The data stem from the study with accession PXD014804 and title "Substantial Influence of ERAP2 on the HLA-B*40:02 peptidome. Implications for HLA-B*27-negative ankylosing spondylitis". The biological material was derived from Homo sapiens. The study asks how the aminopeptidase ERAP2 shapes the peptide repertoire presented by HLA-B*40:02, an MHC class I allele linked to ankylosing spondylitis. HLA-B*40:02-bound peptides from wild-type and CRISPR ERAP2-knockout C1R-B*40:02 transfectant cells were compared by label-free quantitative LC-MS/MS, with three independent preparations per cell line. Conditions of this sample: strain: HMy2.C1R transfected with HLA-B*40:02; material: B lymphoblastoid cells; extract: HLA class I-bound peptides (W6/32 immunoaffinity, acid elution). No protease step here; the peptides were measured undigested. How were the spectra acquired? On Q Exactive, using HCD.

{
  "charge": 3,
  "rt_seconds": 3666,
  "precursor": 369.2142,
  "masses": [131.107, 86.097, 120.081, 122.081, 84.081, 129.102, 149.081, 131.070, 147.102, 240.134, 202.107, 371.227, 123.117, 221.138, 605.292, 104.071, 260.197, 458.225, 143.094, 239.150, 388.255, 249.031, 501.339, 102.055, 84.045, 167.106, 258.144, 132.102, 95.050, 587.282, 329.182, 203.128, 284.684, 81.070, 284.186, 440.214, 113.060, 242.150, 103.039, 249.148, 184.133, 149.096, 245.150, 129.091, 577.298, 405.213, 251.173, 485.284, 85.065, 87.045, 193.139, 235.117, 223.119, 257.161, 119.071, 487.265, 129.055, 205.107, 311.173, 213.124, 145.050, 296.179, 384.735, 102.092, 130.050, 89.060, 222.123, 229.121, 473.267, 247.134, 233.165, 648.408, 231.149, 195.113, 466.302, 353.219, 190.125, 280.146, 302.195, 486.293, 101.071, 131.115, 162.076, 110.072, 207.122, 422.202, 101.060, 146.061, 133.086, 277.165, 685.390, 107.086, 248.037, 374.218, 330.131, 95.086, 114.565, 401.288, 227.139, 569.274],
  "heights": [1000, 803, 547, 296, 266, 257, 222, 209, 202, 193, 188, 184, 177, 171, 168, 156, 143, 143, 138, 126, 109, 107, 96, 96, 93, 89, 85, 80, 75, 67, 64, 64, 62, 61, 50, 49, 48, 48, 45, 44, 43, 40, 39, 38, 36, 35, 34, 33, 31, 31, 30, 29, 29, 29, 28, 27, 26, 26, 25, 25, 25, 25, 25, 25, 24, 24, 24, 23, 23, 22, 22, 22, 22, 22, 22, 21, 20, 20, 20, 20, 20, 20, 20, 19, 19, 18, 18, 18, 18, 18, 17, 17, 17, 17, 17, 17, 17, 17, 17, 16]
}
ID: KEAEFLQKL 99%
Chemical formula: C51H84N12O15; Calculated monoisotopic mass: 1104.6179 Da; Precursor error: +2.6 ppm; Matched intensity: 39%; Backbone bonds with an ion: 7 of 8; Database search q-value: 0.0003
Annotation: 84.05 immonium E-H2O, 84.08 immonium K-NH3, 86.10 immonium L/I, 101.07 immonium Q, 102.06 immonium E, 120.08 immonium F, 132.10 y1, 240.13 b2-H2O, 251.17 y4++, 258.14 b2, 260.20 y2, 311.17 b3-H2O, 329.18 b3, 330.13 int EAE, 371.23 y3-NH3, 388.26 y3, 440.21 b4-H2O, 458.23 b4, 501.34 y4, 577.30 a5, 587.28 b5-H2O, 605.29 b5, 648.41 y5